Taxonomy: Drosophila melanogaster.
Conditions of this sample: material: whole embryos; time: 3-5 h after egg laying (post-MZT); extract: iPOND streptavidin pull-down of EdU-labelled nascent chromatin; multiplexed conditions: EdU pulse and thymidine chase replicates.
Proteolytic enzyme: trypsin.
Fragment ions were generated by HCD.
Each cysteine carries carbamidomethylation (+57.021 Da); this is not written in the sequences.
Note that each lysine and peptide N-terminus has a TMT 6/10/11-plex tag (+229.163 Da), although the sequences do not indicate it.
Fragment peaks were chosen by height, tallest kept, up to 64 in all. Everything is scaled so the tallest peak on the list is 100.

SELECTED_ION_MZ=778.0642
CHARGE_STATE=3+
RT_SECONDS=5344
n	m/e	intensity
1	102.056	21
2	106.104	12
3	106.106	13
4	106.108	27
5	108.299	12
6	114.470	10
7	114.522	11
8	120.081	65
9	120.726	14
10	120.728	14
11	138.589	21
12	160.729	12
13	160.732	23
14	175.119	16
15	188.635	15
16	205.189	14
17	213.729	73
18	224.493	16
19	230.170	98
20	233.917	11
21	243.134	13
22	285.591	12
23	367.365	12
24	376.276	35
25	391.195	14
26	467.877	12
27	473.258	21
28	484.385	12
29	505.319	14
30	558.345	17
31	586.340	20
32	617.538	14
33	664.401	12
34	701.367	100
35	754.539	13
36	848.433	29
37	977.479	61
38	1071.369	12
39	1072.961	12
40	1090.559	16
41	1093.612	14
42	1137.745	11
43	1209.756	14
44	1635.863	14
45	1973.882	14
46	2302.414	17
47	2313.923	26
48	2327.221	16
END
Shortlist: {"ENLDFELEMLNSYEK": 0.99}
Mods: only the fixed ones; Theoretical neutral mass: 2331.1710 Da; Mass error: -0.1 ppm; Explained intensity: 46%; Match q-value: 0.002; Observed mass: 2331.171 Da
Fragment ions: 376.276 y1+ +K, 505.319 y2+ +E, 473.258 b2+ +EN, 586.340 b3+ +L, 701.367 b4+ +D, 848.433 b5+ +F, 977.479 b6+ +E, 1090.559 b7+ +L, 558.345 a3+, 102.056 immonium E, 120.081 immonium F, 230.170 cleaved tag